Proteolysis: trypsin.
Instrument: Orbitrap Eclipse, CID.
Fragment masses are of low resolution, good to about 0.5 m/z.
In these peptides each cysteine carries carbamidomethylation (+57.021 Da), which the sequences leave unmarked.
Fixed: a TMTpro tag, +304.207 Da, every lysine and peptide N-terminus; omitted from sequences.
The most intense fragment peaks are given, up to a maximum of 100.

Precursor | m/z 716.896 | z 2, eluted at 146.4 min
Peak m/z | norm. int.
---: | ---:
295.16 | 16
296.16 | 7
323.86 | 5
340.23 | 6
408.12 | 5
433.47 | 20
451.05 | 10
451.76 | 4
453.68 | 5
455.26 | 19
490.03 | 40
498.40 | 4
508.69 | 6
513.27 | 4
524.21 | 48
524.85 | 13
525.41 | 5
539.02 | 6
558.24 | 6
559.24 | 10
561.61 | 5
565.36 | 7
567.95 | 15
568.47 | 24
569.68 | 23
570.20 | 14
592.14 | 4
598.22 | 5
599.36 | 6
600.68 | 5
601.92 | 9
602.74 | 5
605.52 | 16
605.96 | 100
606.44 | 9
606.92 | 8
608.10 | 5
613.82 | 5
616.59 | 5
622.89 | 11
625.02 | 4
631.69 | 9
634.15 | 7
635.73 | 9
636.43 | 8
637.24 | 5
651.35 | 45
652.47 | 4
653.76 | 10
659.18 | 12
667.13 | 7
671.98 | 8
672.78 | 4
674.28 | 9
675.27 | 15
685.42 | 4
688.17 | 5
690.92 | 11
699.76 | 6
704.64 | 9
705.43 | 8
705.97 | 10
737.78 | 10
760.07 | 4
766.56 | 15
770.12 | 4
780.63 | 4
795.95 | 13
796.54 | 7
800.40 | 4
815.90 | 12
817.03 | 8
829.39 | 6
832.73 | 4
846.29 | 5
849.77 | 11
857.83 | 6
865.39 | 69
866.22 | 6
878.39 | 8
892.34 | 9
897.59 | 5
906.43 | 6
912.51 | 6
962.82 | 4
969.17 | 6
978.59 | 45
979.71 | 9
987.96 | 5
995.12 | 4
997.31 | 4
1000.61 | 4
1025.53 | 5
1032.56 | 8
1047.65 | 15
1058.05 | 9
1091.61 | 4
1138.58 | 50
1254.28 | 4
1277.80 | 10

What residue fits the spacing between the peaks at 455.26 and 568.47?
For a gap of 113.21, the match is leucine or isoleucine (L/I), with residue mass 113.08.

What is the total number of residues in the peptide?
Number of residues: 9.

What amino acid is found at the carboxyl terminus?
Leucine or isoleucine (L/I).

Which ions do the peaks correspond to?
865.39 = b5 | 1138.58 = b7 | 978.59 = b6 | 568.47 = y4 | 455.26 = y3 | 295.16 = y2 | 766.56 = b4 | 979.71 = b6 M+1 | 636.43 = b3-NH3 | 866.22 = b5 M+1

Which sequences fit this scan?
#1 SNFLVLCYL - 98%

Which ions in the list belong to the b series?
b4, b5, b6 and b7.

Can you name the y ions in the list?
y2, y3 and y4.

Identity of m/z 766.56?
It is b4 at m/z 766.56: the first 4 residues (SNFL), charge 1+.